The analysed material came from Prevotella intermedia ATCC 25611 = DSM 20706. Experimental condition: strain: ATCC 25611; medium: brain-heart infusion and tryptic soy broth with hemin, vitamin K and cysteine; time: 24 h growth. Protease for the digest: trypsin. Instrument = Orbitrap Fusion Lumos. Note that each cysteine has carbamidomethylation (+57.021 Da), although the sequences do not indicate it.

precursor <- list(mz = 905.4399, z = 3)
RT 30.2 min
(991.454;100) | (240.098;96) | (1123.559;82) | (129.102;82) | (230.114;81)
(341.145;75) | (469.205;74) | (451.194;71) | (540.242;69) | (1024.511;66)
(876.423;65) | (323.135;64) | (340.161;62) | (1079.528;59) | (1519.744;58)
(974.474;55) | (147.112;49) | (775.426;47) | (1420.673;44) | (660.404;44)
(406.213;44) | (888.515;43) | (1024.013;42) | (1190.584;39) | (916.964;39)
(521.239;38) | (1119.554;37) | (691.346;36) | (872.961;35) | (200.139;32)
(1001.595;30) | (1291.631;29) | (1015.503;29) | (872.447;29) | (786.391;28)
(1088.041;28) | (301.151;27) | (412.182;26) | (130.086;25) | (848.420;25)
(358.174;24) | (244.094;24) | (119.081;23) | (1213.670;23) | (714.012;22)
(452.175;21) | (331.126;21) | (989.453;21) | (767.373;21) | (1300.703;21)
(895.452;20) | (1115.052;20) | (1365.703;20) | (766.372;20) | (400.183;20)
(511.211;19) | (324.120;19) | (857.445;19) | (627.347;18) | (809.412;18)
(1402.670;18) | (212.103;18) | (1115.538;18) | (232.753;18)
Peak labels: {"y1": 147.112, "y3": 406.213, "y4": 521.239, "y6": 691.346, "y8": 876.423, "y9": 991.454, "y10": 1119.554, "y11": 1190.584, "y12": 1291.631, "y13": 1420.673, "y14": 1519.744, "y17++": 916.964, "y18++": 974.474, "y19++": 1024.013, "y20++": 1088.041, "y21++": 1123.559, "b2": 240.098, "b3": 341.145, "b4": 469.205, "b5": 540.242, "b7": 767.373, "y1-H2O": 129.102, "y1-NH3": 130.086, "y13-H2O": 1402.670, "y19-NH3++": 1015.503, "y20-NH3++": 1079.528, "y21-NH3++": 1115.052, "b3-H2O": 323.135, "b3-NH3": 324.120, "b4-H2O": 451.194, "b4-NH3": 452.175, "a2": 212.103, "int AK": 200.139, "int QT": 230.114, "int TQA": 301.151, "int QTQ-H2O": 340.161, "int QTQ": 358.174, "int VDNA": 400.183, "y19++ M+1": 1024.511}
Likeliest peptide: (pyro)-QQTQAQVDNAKVETAKDANGLDCVK [99%]
Formula: C111H184N34O43S
Share of listed intensity explained: 75%
Bond coverage: 18 of 24
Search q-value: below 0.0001